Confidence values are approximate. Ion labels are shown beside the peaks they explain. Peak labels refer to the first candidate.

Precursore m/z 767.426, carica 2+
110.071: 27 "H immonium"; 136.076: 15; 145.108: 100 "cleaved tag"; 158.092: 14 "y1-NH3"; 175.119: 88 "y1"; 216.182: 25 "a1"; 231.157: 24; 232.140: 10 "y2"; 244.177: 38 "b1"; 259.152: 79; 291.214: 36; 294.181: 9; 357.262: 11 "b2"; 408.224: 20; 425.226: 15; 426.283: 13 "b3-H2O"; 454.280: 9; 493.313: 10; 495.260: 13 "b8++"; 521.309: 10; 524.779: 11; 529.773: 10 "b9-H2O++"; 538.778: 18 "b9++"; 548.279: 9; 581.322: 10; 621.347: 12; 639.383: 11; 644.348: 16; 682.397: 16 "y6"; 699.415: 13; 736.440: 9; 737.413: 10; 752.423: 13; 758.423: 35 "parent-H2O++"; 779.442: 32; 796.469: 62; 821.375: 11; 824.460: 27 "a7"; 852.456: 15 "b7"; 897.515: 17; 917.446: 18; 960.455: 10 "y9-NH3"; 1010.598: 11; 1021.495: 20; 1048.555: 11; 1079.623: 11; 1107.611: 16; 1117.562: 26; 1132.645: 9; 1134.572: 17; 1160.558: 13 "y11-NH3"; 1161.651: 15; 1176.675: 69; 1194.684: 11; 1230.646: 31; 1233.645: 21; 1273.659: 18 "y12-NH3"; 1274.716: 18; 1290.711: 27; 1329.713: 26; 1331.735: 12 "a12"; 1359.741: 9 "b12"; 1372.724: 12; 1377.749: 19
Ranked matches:
#1 [iTRAQ4plex]-VISLSGEHSIIGR and a sodium ion in place of a proton (+21.982 Da), position not fixed by the fragments (90%)
Protein match: Superoxide dismutase [Cu-Zn] (Sod1, P08228)

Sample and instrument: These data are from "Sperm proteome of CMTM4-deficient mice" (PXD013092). Sampled organism(s): Mus musculus. The sample: material: sperm; itraq mix: Cmtm4 knockout and wild type. Proteins were proteolysed with trypsin. MS used: Q Exactive.